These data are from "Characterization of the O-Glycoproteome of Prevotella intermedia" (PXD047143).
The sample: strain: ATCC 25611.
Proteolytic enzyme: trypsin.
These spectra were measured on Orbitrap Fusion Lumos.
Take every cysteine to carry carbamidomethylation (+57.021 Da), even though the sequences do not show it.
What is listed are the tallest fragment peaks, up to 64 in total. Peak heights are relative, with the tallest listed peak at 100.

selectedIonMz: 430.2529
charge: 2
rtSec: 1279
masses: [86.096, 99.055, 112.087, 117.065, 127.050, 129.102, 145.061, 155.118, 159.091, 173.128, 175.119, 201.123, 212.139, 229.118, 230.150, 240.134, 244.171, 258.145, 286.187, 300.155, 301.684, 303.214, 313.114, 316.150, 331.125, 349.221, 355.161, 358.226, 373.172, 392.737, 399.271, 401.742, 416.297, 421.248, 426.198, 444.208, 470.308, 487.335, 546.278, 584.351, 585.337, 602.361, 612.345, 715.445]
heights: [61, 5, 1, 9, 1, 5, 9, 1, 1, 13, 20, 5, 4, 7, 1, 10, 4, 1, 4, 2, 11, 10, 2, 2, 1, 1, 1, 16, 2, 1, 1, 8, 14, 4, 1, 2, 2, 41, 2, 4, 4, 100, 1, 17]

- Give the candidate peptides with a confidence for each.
  GSIDAIKR
Confidence: 99%

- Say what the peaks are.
  86.10 (imm. L/I), 112.09 (imm. R-NH3), 117.07 (a2+), 127.05 (b2-H2O+), 145.06 (b2+), 173.13 (SI-CO internal), 175.12 (y1+), 201.12 (SI internal), 229.12 (ID internal), 230.15 (a3+), 240.13 (b3-H2O+), 244.17 (y4++), 258.15 (b3+), 286.19 (y2-NH3+), 300.16 (IDA internal), 301.68 (y5++), 303.21 (y2+), 316.15 (SID internal), 349.22 (y6-H2O++), 355.16 (b4-H2O+), 358.23 (y6++), 373.17 (b4+), 392.74 (y7-H2O++), 399.27 (y3-NH3+), 401.74 (y7++), 416.30 (y3+), 421.25 (precursor-H2O++), 426.20 (b5-H2O+), 444.21 (b5+), 470.31 (y4-NH3+), 487.34 (y4+), 584.35 (y5-H2O+), 585.34 (y5-NH3+), 602.36 (y5+), 715.45 (y6+)

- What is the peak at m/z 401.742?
  The peak at m/z 401.742 is the ion y7++, which here means the last 7 residues (SIDAIKR), charge 2+.

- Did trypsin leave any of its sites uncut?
  1, after K7.

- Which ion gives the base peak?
  The signal at m/z 602.361 is annotated y5+: the last 5 residues (DAIKR), charge 1+.

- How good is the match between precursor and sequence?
  Referenced to the computed m/z of 430.2534, the error is -1.2 ppm.